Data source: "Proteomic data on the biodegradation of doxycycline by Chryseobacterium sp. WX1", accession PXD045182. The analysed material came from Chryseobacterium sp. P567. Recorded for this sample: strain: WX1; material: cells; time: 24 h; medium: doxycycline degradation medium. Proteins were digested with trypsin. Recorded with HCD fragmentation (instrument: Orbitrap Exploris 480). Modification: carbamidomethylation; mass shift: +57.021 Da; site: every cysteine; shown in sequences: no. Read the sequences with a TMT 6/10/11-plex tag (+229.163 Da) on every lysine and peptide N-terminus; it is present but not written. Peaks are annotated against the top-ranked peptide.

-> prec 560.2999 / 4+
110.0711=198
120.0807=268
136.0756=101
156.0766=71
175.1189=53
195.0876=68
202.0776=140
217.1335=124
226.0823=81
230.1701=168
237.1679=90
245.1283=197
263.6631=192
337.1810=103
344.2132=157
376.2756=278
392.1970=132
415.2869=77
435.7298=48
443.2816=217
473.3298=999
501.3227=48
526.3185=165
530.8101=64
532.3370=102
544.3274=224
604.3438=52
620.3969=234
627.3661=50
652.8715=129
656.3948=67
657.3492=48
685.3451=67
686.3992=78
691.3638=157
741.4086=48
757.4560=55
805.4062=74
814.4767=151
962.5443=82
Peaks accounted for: y(1) +K = 376.2756; y(2) +P = 473.3298; y(2)(2+) = 237.1679; y(3) +F = 620.3969; y(4) +H = 757.4560; y(5) +G = 814.4767; y(7)(2+) +FV = 530.8101; y(8)(2+) +F = 604.3438; y(9)(2+) +P = 652.8715; b(1) +N = 344.2132; b(2) +V = 443.2816; b(3) +T = 544.3274; b(4) +M[+15.9949] = 691.3638; b(5) +N = 805.4062; b(3)-18 = 526.3185; b(4)-64 = 627.3661; b(5)-64 = 741.4086; a(2) = 415.2869; int GH = 195.0876; int PF-28 = 217.1335; int PF = 245.1283; int PFF = 392.1970; int PFFVGH = 685.3451; imm H = 110.0711; imm F = 120.0807; intact tag = 230.1701
Assignment: NVTM[+15.9949]NEPFFVGHFPK
Chance of being right: 99%
Formula: C99[13C]8H158N22[15N]2O26S; Monoisotopic mass: 2237.1709 Da; Precursor error: -0.2 ppm; Backbone bonds with an ion: 13 of 14; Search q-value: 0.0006